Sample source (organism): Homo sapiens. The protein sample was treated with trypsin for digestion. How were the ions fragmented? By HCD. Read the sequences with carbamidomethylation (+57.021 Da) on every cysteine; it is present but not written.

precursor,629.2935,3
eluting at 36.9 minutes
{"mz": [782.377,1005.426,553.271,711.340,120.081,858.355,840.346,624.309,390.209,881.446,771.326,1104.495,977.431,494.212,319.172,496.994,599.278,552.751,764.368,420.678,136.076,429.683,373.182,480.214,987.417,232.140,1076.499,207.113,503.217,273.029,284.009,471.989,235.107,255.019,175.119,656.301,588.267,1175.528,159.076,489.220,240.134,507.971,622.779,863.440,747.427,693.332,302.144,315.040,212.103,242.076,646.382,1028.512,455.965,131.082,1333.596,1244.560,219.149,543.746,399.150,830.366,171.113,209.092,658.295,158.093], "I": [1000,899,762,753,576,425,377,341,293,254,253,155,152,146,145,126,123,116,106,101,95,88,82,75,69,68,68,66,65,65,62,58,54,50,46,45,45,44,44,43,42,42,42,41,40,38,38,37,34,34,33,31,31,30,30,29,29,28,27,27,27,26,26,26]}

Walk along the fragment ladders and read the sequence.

Precursor: m/z 629.2935; charge: 3+; neutral mass: 1884.859 Da.

y ions read from the C-terminal end; the starting point is water plus a proton (19.018):
y1 175.119: +156.101 = R
y2 232.140: +57.021 = G
y3 319.172: +87.032 = S
y4 390.209: +71.037 = A
y5 553.271: +163.062 = Y
y6 624.309: +71.038 = A
y7 711.340: +87.031 = S
y8 782.377: +71.037 = A
y9 881.446: +99.069 = V
y10 1028.512: +147.066 = F
MH+ exceeds the last y ion by 857.35, corresponding to an open gap

b-ion ladder, read starting at the N-terminus, from a single proton (1.007):
b 373.182: +372.175 = perhaps W + W
b 599.278: +226.096 = maybe E + P; order not shown
b 656.301: +57.023 = G
b 771.326: +115.025 = D
b 858.355: +87.029 = S
b 1005.426: +147.071 = F
b 1104.495: +99.069 = V
b 1175.528: +71.033 = A
b 1333.596: +158.068 = maybe A + S, or G + T; order not shown

What the steps support is {372.175}{226.096}GDSFVASAYASGR; they leave the rest open.

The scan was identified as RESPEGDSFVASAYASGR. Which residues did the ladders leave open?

Gap 372.175 -> RES (372.176)
Gap 226.096 -> PE (226.095)
The whole peptide comes to 1884.860 Da, against 1884.859 measured.

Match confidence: 99%
Peak assignments:
175.12,y1
232.14,y2
319.17,y3
390.21,y4
553.27,y5
624.31,y6
711.34,y7
782.38,y8
881.45,y9
1028.51,y10
373.18,b3
599.28,b5
656.30,b6
771.33,b7
858.36,b8
429.68,b8++
1005.43,b9
503.22,b9++
1104.50,b10
552.75,b10++
1175.53,b11
588.27,b11++
1333.60,b13
158.09,y1-NH3
302.14,y3-NH3
693.33,y7-H2O
764.37,y8-H2O
863.44,y9-H2O
840.35,b8-H2O
420.68,b8-H2O++
987.42,b9-H2O
494.21,b9-H2O++
543.75,b10-H2O++
1244.56,b12-H2O
622.78,b12-H2O++
658.30,b13-H2O++
830.37,a8
977.43,a9
1076.50,a10
131.08,AS-CO internal
159.08,AS internal
171.11,VA internal
207.11,SF-CO internal
235.11,SF internal
399.15,PEGD internal
120.08,immonium F
136.08,immonium Y